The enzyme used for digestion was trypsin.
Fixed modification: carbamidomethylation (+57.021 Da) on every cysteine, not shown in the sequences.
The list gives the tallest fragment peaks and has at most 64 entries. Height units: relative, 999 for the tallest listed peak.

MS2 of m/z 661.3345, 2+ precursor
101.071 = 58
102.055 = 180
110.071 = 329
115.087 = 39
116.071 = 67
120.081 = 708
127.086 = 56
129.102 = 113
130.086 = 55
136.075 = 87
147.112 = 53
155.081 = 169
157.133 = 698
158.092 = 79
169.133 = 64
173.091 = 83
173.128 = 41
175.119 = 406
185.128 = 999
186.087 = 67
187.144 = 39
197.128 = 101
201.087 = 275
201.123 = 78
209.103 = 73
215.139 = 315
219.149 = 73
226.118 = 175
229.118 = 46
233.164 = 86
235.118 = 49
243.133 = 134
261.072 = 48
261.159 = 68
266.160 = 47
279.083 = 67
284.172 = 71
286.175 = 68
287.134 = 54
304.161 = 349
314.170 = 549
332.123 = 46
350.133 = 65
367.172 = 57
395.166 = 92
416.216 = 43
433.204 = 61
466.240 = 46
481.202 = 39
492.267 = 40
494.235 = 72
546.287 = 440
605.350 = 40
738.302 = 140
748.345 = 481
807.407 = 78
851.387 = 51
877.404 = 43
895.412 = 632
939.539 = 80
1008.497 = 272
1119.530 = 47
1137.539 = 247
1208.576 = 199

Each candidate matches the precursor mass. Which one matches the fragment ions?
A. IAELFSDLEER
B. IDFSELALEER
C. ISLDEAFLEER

Answer: A, IAELFSDLEER.

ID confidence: high
Fragment assignments: y1 = 175.12, y2 = 304.16, y3 = 433.20, y4 = 546.29, y6 = 748.35, y7 = 895.41, y8 = 1008.50, y9 = 1137.54, y10 = 1208.58, b2 = 185.13, b3 = 314.17, y1-NH3 = 158.09, y2-NH3 = 287.13, y7-H2O = 877.40, y9-H2O = 1119.53, a2 = 157.13, a3 = 286.18, int. AE-CO = 173.09, int. AE = 201.09, int. DL-CO = 201.12, int. EL-CO = 215.14, int. DL = 229.12, int. LF-CO = 233.16, int. EL = 243.13, int. LF = 261.16, int. FSD-H2O = 332.12, int. FSD = 350.13, imm. E = 102.06, imm. F = 120.08